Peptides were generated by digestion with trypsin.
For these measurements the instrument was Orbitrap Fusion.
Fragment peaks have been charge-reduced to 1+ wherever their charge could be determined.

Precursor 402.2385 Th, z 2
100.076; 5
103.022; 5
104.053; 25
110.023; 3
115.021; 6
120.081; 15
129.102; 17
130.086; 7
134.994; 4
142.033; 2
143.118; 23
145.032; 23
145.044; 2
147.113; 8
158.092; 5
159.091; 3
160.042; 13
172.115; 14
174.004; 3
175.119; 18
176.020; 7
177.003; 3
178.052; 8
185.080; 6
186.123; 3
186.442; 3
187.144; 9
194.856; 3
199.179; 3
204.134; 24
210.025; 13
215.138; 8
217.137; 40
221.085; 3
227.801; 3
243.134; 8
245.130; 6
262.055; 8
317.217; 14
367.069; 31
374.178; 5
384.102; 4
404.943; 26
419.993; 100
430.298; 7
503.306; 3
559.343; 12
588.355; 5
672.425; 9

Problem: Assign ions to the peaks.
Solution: 104.053 = imm M, 129.102 = y1-H2O, 130.086 = y1-NH3, 147.113 = y1, 186.123 = y2-H2O, 204.134 = y2, 217.137 = a2, 245.130 = b2, 317.217 = y3, 374.178 = b3, 430.298 = y4, 559.343 = y5, 672.425 = y6

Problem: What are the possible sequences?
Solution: MLEILGK
Assignment confidence: 99%

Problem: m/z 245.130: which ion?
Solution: Ion: b2. m/z: 245.130. Corresponds to the first 2 residues (ML), charge 1+.

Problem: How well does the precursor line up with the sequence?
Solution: The m/z should be 402.2384 in theory, so the error is +0.2 ppm.